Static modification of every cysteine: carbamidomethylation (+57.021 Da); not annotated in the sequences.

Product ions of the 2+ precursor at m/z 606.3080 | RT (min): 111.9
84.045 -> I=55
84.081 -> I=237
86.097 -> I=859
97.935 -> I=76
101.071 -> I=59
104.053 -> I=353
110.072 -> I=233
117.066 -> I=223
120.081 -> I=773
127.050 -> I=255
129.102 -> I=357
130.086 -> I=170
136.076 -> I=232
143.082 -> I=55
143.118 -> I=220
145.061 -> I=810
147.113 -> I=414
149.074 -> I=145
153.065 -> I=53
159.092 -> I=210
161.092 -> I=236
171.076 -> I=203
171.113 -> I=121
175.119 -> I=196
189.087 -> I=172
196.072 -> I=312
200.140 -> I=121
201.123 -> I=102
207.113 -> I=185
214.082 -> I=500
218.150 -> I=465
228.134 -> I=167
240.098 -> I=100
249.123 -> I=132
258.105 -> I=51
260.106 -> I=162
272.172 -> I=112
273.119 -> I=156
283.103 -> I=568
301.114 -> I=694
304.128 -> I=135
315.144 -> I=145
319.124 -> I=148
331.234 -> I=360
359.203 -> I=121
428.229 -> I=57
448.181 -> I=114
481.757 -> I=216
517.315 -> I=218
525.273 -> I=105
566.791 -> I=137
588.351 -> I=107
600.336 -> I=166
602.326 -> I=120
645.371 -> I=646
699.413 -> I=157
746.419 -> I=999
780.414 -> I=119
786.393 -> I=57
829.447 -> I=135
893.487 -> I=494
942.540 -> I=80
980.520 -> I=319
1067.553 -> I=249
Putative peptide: (carb)-TSSFTGAWLAK (0.90)
PTMs: carbamylation on the N-terminus; Precursor error: +2.6 ppm; Share of listed intensity explained: 64%; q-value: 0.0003; Residues whose order the peaks leave open: none
Annotated peaks:
84.045 -> I=55 none
84.081 -> I=237 K-NH3 immonium
86.097 -> I=859 L/I immonium
97.935 -> I=76 none
101.071 -> I=59 none
104.053 -> I=353 none
110.072 -> I=233 none
117.066 -> I=223 a1
120.081 -> I=773 F immonium
127.050 -> I=255 none
129.102 -> I=357 y1-H2O
130.086 -> I=170 y1-NH3
136.076 -> I=232 none
143.082 -> I=55 none
143.118 -> I=220 none
145.061 -> I=810 b1
147.113 -> I=414 y1
149.074 -> I=145 none
153.065 -> I=53 none
159.092 -> I=210 W immonium
161.092 -> I=236 none
171.076 -> I=203 none
171.113 -> I=121 none
175.119 -> I=196 none
189.087 -> I=172 none
196.072 -> I=312 none
200.140 -> I=121 y2-H2O
201.123 -> I=102 y2-NH3
207.113 -> I=185 none
214.082 -> I=500 b2-H2O
218.150 -> I=465 y2
228.134 -> I=167 none
240.098 -> I=100 none
249.123 -> I=132 FT internal
258.105 -> I=51 none
260.106 -> I=162 none
272.172 -> I=112 none
273.119 -> I=156 none
283.103 -> I=568 none
301.114 -> I=694 b3-H2O
304.128 -> I=135 none
315.144 -> I=145 GAW internal
319.124 -> I=148 b3
331.234 -> I=360 y3
359.203 -> I=121 none
428.229 -> I=57 GAWL internal
448.181 -> I=114 b4-H2O
481.757 -> I=216 y9-H2O^2
517.315 -> I=218 y4
525.273 -> I=105 y10-H2O^2
566.791 -> I=137 none
588.351 -> I=107 y5
600.336 -> I=166 none
602.326 -> I=120 none
645.371 -> I=646 y6
699.413 -> I=157 none
746.419 -> I=999 y7
780.414 -> I=119 none
786.393 -> I=57 none
829.447 -> I=135 none
893.487 -> I=494 y8
942.540 -> I=80 none
980.520 -> I=319 y9
1067.553 -> I=249 y10

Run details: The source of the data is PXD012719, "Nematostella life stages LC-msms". The sample is from Nematostella vectensis. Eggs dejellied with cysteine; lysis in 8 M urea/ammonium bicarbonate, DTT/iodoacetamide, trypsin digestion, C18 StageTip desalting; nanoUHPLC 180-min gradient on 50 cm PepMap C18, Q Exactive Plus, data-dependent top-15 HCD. Protein cleavage by trypsin. Which fragmentation method? HCD.